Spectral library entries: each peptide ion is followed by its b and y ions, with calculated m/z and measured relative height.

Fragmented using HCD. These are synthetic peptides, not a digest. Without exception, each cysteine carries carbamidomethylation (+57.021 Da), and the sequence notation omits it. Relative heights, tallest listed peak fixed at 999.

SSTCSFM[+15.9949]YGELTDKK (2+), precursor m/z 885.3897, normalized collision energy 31
BEGIN PEAKS
147.113, 290 "y1"
175.071, 174 "b2"
275.208, 912 "y2"
390.235, 304 "y3"
436.150, 116 "b4"
491.282, 565 "y4"
523.182, 58 "b5"
604.366, 492 "y5"
624.302, 58 "y10^2+"
667.818, 116 "y11^2+"
733.409, 188 "y6"
747.834, 536 "y12^2+"
790.430, 999 "y7"
798.358, 507 "y13^2+"
817.286, 43 "b7"
841.874, 188 "y14^2+"
953.494, 984 "y8"
980.349, 58 "b8"
1100.529, 622 "y9"
1166.413, 58 "b10"
1247.598, 579 "y10"
1334.630, 709 "y11"
1494.660, 246 "y12"
END PEAKS

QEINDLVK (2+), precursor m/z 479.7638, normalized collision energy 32
BEGIN PEAKS
147.113, 789 "y1"
246.181, 400 "y2"
258.108, 100 "b2"
351.213, 80 "y6^2+"
359.265, 260 "y3"
371.193, 20 "b3"
474.292, 290 "y4"
588.335, 999 "y5"
701.419, 589 "y6"
830.462, 90 "y7"
END PEAKS

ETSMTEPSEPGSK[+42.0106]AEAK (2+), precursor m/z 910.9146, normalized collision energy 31
BEGIN PEAKS
147.113, 10 "y1"
218.150, 30 "y2"
231.098, 30 "b2"
318.130, 90 "b3"
418.230, 30 "y4"
550.218, 20 "b5"
571.788, 90 "y11^2+"
588.335, 20 "y5"
675.367, 20 "y6"
679.260, 20 "b6"
829.441, 579 "y8"
958.484, 70 "y9"
1045.516, 60 "y10"
1142.569, 999 "y11"
1271.611, 110 "y12"
1372.659, 100 "y13"
END PEAKS

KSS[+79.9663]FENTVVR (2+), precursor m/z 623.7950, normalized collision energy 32
BEGIN PEAKS
175.119, 280 "y1"
216.134, 260 "b2"
274.187, 110 "y2"
373.256, 70 "y3"
474.303, 90 "y4"
588.346, 330 "y5"
717.389, 310 "y6"
864.457, 999 "y7"
1031.456, 130 "y8"
1118.488, 90 "y9"
END PEAKS